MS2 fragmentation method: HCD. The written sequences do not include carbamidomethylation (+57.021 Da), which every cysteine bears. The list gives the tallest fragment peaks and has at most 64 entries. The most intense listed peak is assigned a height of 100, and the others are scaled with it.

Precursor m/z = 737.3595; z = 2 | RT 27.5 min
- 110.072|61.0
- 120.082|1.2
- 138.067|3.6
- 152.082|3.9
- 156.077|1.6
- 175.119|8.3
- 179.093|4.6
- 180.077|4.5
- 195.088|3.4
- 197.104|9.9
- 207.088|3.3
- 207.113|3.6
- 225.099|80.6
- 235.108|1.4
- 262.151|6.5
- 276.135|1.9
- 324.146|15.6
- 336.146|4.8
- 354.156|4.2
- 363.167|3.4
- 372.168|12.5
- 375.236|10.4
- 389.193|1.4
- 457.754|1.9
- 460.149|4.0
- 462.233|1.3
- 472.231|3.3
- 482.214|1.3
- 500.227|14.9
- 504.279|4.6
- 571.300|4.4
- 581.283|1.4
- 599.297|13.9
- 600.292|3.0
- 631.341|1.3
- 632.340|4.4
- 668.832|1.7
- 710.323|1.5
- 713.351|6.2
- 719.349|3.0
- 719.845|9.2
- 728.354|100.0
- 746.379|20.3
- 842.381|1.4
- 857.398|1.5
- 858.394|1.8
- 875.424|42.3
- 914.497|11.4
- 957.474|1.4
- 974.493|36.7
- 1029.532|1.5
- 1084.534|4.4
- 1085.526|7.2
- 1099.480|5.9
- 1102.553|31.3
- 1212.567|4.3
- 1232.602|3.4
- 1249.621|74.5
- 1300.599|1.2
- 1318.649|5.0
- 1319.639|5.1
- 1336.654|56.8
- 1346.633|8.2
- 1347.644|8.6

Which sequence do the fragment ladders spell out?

In neutral form, the 2+ precursor at m/z 737.3595 has a mass of 1472.704 Da.

The y ions, taken from the C-terminus, build up from water plus a proton (19.018):
y1 175.119: +156.101 = R
y2 262.151: +87.032 = S
y3 375.236: +113.085 = L/I
y4 504.279: +129.043 = E
y5 632.340: +128.061 = Q
y6 746.379: +114.039 = N
y7 875.424: +129.045 = E
y8 974.493: +99.069 = V
y9 1102.553: +128.060 = Q
y10 1249.621: +147.068 = F
y11 1336.654: +87.033 = S
Intact peptide (MH+) less the final y ion: 137.06 = H

b series, read from the N-terminus, beginning at a proton (1.007):
b2 225.099: +224.092 = a gap that fits H + S (order open)
b3 372.168: +147.069 = F
b4 500.227: +128.059 = Q
b5 599.297: +99.070 = V
b7 842.381: +243.084 = a gap that fits D + Q, or E + N, or G + W (order open)
b9 1099.480: +257.099 = a gap that fits A + W, or C(+57.02) + P, or E + Q (order open)
b10 1212.567: +113.087 = L/I
Gap between the last b ion and the whole peptide (MH+, less water): 243.13 = a gap that fits D + K, or R + S (order open)

The matching sequence is HSFQVENQELSR, which has a calculated mass of 1472.701 Da. The mass differences alone cannot distinguish L from I.

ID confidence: almost certain
Fragment assignments: {"immonium H": 110.07, "immonium F": 120.08, "y1": 175.12, "a2": 197.10, "b2-H2O": 207.09, "internal SF-CO": 207.11, "b2": 225.10, "internal SF": 235.11, "y2": 262.15, "internal FQ": 276.14, "b3-H2O": 354.16, "internal SFQ": 363.17, "b3": 372.17, "y3": 375.24, "internal SFQV": 462.23, "a4": 472.23, "b4-H2O": 482.21, "b4": 500.23, "y4": 504.28, "a5": 571.30, "b5-H2O": 581.28, "b5": 599.30, "y5": 632.34, "y11²⁺": 668.83, "b6-H2O": 710.32, "precursor-H2O²⁺": 728.35, "y6": 746.38, "b7": 842.38, "y7-NH3": 858.39, "y7": 875.42, "y8-NH3": 957.47, "y8": 974.49, "y9-H2O": 1084.53, "y9-NH3": 1085.53, "b9": 1099.48, "y9": 1102.55, "b10": 1212.57, "y10-NH3": 1232.60, "y10": 1249.62, "y11-H2O": 1318.65, "y11": 1336.65}